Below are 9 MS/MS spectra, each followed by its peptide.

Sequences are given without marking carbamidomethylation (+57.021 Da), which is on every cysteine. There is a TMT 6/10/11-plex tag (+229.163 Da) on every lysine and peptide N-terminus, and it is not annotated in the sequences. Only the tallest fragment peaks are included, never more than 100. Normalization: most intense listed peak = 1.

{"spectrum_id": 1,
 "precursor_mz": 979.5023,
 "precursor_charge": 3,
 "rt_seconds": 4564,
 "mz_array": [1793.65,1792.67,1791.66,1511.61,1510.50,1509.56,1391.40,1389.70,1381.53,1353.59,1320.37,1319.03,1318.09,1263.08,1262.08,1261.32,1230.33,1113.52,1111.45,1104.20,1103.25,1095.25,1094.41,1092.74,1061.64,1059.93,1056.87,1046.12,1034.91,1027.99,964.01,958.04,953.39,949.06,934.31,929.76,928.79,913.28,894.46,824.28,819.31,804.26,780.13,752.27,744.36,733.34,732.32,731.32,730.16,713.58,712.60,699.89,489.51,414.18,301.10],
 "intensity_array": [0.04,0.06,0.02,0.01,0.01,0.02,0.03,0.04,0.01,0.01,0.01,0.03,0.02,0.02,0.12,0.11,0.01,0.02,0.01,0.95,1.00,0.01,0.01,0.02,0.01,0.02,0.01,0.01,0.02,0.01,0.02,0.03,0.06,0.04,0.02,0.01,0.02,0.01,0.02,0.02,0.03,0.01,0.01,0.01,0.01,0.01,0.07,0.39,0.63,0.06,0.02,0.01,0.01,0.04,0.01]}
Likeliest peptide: ALPLQAAGCTGRPLGYYADPSGWGAR via the M+2 peak - probable
Formula: C128[13C]4H201N36[15N]O37S
Matched intensity: 52%
Source protein: T-box brain protein 1 (Tbr1, Q64336)
Observed mass: 2935.485 Da (M+2 peak)
Interpreted peaks:
1103.25	b19²⁺
730.16	y7
731.32	y7 iso1
1261.32	y24²⁺
713.58	b12²⁺
414.18	b2

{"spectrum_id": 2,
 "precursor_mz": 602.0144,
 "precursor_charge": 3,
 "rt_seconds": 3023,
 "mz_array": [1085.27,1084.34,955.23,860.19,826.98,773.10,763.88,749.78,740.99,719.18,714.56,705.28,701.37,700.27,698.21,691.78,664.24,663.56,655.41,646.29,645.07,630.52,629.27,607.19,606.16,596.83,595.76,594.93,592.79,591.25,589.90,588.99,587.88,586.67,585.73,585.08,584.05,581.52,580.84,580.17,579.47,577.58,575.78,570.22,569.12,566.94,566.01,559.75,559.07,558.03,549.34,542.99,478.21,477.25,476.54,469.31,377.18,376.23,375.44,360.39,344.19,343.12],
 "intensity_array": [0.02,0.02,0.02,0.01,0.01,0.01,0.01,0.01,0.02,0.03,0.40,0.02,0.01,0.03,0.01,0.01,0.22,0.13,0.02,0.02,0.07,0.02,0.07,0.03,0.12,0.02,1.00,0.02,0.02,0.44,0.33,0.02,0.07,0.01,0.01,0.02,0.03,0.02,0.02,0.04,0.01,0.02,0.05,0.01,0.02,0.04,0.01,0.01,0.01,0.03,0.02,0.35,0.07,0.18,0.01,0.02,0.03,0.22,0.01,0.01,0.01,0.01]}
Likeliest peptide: LSQAPTQELETK via the M+1 peak - confident
Formula: C73[13C]8H137N17[15N]2O26
Matched intensity: 61%
Source protein: Equilibrative nucleoside transporter 2 (Slc29a2, Q61672)
Observed mass: 1803.021 Da (M+1 peak)
Interpreted peaks:
595.76	parent-H2O³⁺
714.56	b11²⁺
542.99	b8²⁺
376.23	y1
664.24	b10²⁺
477.25	y2
606.16	y3
587.88	y8²⁺
629.27	b4
558.03	b3
607.19	y3 iso1
719.18	y4
377.18	y1 iso1
705.28	b11-H2O²⁺
559.07	b3 iso1

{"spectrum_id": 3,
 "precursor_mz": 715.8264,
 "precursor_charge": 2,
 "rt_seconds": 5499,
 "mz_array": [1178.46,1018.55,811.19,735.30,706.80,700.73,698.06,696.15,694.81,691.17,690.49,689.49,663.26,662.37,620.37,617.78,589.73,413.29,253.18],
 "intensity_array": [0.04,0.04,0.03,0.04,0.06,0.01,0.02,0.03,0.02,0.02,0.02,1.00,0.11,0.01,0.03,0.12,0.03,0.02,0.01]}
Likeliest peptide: YQVDPDACFS - probable
Formula: C60[13C]4H92N13[15N]O21S
Matched intensity: 17%
Source protein: Non-selective voltage-gated ion channel VDAC1 (Vdac1, Q60932)
Observed mass: 1429.638 Da
Cleavage: one end was not made by the enzyme
Interpreted peaks:
706.80	parent-H2O²⁺
1178.46	b8
735.30	b4
1018.55	b7
696.15	y6
620.37	b3
811.19	y7
253.18	y2

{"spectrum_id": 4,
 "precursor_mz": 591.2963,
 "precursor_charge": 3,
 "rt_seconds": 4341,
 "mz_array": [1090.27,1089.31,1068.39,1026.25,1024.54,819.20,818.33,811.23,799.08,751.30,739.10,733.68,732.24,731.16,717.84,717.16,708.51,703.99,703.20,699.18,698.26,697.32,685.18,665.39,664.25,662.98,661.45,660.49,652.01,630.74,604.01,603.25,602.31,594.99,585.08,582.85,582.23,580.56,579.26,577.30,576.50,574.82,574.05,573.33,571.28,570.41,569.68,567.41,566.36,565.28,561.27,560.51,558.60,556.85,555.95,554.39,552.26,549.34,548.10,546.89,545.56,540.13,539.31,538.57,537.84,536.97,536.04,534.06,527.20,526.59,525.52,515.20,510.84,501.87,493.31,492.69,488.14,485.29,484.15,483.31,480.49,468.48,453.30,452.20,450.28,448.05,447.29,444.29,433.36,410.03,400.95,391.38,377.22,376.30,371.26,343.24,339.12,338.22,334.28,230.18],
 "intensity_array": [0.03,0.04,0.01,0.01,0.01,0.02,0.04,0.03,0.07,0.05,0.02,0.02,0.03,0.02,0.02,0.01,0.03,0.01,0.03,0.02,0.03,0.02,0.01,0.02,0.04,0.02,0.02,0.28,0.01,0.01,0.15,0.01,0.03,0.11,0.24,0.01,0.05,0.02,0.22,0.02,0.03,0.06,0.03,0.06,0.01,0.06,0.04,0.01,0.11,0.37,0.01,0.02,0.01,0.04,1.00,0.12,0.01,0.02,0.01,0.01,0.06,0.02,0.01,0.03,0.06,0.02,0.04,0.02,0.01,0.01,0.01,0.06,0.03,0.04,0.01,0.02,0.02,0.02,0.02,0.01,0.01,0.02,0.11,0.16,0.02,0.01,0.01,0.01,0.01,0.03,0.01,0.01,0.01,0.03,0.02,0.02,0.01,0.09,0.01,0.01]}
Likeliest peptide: DVASTDSDSVLNYR via the M+1 peak - confident
Formula: C71[13C]4H120N19[15N]O29
Matched intensity: 33%
Source protein: Bridge-like lipid transfer protein family member 3B (Bltp3b, A2RSJ4)
Observed mass: 1770.867 Da (M+1 peak)
Interpreted peaks:
565.28	y4
660.49	b11²⁺
452.20	y3
604.01	b10²⁺
554.39	b9²⁺
594.99	b10-H2O²⁺
566.36	y4 iso1
338.22	y2
515.20	b3
751.30	y6
818.33	b6
602.31	b4
510.84	b8²⁺
819.20	b6 iso1
603.25	b4 iso1

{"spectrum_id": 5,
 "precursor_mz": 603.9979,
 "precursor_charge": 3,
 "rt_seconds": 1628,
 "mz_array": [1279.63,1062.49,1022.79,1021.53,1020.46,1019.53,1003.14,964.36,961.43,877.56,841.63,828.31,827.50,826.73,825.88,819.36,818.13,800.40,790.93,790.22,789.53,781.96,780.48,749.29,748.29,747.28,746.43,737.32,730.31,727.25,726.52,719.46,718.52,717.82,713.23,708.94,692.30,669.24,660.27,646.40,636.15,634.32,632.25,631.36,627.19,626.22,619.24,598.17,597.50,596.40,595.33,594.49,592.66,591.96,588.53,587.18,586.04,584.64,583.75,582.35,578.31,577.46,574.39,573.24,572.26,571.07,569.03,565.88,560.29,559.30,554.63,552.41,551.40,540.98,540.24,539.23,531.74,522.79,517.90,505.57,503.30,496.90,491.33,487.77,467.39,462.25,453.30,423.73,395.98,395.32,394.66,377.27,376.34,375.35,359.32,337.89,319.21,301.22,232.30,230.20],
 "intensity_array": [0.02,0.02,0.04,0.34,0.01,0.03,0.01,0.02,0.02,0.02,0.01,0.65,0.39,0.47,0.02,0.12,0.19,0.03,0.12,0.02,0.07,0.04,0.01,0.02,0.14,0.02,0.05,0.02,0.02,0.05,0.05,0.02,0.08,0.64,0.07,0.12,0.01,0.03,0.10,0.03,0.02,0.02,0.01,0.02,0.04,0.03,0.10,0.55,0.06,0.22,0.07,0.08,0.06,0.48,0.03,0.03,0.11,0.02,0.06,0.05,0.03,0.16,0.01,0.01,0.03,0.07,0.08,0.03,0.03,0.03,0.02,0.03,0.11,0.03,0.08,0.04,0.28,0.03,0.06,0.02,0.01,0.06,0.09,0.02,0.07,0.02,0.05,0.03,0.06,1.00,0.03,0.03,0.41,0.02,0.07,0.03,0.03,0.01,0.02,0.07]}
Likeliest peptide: SKN(+0.98)GSEEQDK - confident
Formula: C67[13C]12H131N16[15N]3O28
Matched intensity: 45%
Source protein: Kinectin (Ktn1, Q61595)
Observed mass: 1808.972 Da
Interpreted peaks:
395.32	b3²⁺
717.82	b9²⁺
598.17	parent-H2O³⁺
376.34	y1
1021.53	y7
531.74	b6²⁺
596.40	b7²⁺
748.29	y4
708.94	b9-H2O²⁺
619.24	y3
660.27	b8²⁺
491.33	y2
569.03	y8²⁺
467.39	b5²⁺
789.53	b3
377.27	y1 iso1
423.73	b4²⁺
646.40	a2
877.56	y5
749.29	y4 iso1

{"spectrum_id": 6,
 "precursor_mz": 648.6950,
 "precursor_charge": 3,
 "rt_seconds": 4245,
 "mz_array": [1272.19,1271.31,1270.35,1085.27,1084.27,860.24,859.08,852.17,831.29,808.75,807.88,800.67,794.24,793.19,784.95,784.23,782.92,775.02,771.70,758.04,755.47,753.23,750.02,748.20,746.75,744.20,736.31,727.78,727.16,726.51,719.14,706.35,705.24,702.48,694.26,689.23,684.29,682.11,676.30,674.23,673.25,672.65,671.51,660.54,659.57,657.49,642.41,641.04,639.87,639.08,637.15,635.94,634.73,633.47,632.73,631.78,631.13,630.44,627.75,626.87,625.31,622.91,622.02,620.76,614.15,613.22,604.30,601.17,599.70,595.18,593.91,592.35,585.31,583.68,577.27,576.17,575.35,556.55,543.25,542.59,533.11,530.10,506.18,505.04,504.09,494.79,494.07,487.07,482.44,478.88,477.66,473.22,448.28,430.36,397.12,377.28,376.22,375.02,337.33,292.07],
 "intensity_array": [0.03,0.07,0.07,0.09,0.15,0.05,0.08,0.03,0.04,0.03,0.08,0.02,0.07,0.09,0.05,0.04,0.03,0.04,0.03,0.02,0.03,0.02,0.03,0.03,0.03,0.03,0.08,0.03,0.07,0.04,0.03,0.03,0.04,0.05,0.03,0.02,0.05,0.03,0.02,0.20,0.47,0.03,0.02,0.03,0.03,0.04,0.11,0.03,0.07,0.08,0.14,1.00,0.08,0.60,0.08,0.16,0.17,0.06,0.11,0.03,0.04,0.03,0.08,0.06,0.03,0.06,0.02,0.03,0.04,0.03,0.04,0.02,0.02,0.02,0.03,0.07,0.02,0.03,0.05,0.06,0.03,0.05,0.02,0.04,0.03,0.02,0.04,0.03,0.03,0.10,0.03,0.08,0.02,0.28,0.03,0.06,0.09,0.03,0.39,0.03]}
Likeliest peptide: TTVYVYQWPAEK via the M+1 peak - confident
Formula: C87[13C]8H141N17[15N]2O24
Matched intensity: 45%
Source protein: Ectonucleoside triphosphate diphosphohydrolase 3 (Entpd3, Q8BFW6)
Observed mass: 1943.063 Da (M+1 peak)
Interpreted peaks:
635.94	b8²⁺
673.25	y4
337.33	y4²⁺
430.36	y5²⁺
674.23	y4 iso1
1084.27	b7
642.41	parent-H2O³⁺
478.88	b6²⁺
376.22	y1
793.19	b5
1085.27	b7 iso1
859.08	y5
576.17	y3
1270.35	b8
1271.31	b8 iso1
860.24	y5 iso1
505.04	y2
577.27	y3 iso1
694.26	b4

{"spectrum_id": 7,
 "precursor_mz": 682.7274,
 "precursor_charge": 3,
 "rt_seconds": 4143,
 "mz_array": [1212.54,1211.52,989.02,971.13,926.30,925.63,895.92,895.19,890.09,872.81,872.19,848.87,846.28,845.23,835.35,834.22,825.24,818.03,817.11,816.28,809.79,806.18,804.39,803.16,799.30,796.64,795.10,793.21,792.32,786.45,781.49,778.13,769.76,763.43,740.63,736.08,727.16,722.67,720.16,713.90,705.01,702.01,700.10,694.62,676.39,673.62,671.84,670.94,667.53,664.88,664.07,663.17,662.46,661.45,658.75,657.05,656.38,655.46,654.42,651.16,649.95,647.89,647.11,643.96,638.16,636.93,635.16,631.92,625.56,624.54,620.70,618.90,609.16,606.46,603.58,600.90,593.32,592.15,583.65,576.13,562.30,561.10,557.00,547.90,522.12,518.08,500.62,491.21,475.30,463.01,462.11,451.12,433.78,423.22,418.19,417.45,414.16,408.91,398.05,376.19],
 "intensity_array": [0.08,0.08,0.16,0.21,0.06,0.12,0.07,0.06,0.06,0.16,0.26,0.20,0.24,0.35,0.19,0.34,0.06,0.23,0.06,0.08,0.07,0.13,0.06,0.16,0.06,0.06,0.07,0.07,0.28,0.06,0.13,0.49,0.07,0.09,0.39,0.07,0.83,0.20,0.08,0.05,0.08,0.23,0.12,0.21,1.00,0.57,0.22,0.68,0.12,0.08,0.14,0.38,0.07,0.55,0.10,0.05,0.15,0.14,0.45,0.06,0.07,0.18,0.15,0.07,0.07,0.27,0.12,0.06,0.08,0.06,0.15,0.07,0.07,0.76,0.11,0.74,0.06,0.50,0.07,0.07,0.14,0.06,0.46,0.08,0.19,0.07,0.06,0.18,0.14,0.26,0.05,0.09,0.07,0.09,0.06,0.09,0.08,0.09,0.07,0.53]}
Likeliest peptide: ASLGSSLPGLVNQTDK via the M+1 peak - confident
Formula: C83[13C]8H155N21[15N]2O29
Matched intensity: 42%
Source protein: Neuron navigator 2 (Nav2, V9GXT3)
Observed mass: 2045.160 Da (M+1 peak)
Interpreted peaks:
676.39	parent-H2O³⁺
727.16	b13²⁺
606.46	b11²⁺
600.90	y9²⁺
376.19	y1
592.15	y3
778.13	b14²⁺
557.00	b10²⁺
654.42	b12-H2O²⁺
663.17	b12²⁺
845.23	b7
834.22	y5
846.28	b7 iso1
491.21	y2
872.81	y15²⁺
1211.52	b11
816.28	y5-H2O
720.16	y4
593.32	y3 iso1

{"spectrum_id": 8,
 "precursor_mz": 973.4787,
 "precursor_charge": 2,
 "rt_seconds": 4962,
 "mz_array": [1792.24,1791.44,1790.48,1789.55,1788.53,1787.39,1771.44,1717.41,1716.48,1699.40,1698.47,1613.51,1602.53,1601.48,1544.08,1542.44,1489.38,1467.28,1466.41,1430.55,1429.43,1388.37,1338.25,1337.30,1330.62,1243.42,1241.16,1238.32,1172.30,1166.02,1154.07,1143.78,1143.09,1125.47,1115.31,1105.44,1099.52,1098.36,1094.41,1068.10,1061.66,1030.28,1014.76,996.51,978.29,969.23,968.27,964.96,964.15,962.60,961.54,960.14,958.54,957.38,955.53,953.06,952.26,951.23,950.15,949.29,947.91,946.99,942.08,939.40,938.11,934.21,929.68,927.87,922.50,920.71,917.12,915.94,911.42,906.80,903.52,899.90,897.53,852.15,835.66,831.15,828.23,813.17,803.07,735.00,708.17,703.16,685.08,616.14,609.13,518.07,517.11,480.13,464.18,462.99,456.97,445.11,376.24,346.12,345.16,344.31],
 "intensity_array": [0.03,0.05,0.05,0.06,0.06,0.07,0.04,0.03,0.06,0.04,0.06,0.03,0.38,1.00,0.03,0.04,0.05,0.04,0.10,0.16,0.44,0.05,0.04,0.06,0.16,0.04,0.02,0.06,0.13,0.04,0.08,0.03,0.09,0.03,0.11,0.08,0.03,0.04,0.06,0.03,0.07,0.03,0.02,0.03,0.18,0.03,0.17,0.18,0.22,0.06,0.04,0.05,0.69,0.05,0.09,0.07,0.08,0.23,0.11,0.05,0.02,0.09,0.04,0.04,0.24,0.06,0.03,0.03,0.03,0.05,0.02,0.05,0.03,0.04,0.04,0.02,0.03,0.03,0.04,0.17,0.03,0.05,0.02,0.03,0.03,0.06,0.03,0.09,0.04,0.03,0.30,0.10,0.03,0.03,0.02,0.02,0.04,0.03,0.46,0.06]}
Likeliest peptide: N(+0.98)GDVSQFPYVEFTGR - confident
Formula: C85[13C]4H129N20[15N]O28
Matched intensity: 55%
Source protein: Transmembrane protein 106B (Tmem106b, Q80X71)
Observed mass: 1944.943 Da
Interpreted peaks:
1601.48	y14
345.16	b1
1429.43	y12
1602.53	y14 iso1
517.11	b3
951.23	y8-NH3
964.15	parent-H2O²⁺
978.29	b7
831.15	b6
968.27	y8
1430.55	y12 iso1
1330.62	y11
950.15	y8-H2O or a7
1115.31	y9
480.13	y4
1466.41	b11
616.14	b4
952.26	y8-NH3 iso1
703.16	b5
1238.32	b9
813.17	b6-H2O
1098.36	y9-NH3
609.13	y5
1467.28	b11 iso1
1243.42	y10
1099.52	y9-NH3 iso1
685.08	b5-H2O
462.99	y4-NH3
708.17	y6
518.07	b3 iso1
1613.51	b12
969.23	y8 iso1

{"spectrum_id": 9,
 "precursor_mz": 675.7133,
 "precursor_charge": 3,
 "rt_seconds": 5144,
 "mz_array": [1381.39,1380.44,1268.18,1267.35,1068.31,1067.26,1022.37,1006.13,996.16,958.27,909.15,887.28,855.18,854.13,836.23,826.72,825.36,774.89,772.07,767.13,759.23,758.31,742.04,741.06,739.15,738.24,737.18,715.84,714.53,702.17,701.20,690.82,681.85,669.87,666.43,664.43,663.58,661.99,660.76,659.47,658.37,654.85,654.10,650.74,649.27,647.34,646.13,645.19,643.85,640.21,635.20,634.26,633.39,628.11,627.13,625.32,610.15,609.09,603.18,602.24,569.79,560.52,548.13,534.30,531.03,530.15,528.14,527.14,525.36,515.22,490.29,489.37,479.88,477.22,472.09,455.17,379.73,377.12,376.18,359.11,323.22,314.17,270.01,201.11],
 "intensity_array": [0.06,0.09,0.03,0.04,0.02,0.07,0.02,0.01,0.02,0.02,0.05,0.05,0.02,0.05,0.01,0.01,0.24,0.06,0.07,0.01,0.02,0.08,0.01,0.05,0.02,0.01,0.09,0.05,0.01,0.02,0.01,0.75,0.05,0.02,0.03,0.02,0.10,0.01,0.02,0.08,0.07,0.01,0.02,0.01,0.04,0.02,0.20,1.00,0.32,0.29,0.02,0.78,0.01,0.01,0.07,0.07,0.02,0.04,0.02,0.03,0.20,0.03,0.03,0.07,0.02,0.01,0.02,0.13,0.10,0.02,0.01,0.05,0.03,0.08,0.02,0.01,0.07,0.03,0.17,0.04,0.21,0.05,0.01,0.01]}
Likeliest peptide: EPAPLN(+0.98)GSAAELPATK - probable
Formula: C84[13C]8H151N19[15N]2O29
Matched intensity: 73%
Source protein: Paralemmin-1 (Palm, Q9Z0P4)
Observed mass: 2024.118 Da
Interpreted peaks:
645.19	y4
634.26	b11²⁺
690.82	b12²⁺
825.36	b15²⁺
323.22	y4²⁺
569.79	b10²⁺
646.13	y4 iso1
376.18	y1
527.14	b3
525.36	b9-H2O²⁺
737.18	b5
1380.44	b12
758.31	y5
477.22	y2
379.73	y5²⁺
625.32	b11-H2O²⁺
1067.26	b9
534.30	b9²⁺
627.13	y4-H2O
774.89	b14²⁺
1381.39	b12 iso1
681.85	b12-H2O²⁺
909.15	b7
887.28	y6
1267.35	b11
548.13	y3
377.12	y1 iso1
1268.18	b11 iso1
958.27	y7
528.14	b3 iso1
739.15	b13²⁺
996.16	b8
759.23	y5 iso1
1068.31	b9 iso1
738.24	b5 iso1
628.11	y4-H2O iso1

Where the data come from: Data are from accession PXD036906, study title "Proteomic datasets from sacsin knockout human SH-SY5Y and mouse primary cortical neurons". Species sampled: Mus musculus. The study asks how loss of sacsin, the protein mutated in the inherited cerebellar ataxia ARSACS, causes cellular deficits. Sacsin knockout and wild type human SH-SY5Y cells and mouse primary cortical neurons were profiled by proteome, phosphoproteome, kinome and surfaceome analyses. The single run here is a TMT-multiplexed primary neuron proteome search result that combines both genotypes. The protease used was trypsin. Fragmentation was carried out by CID. Fragment m/z values are accurate only to about 0.5.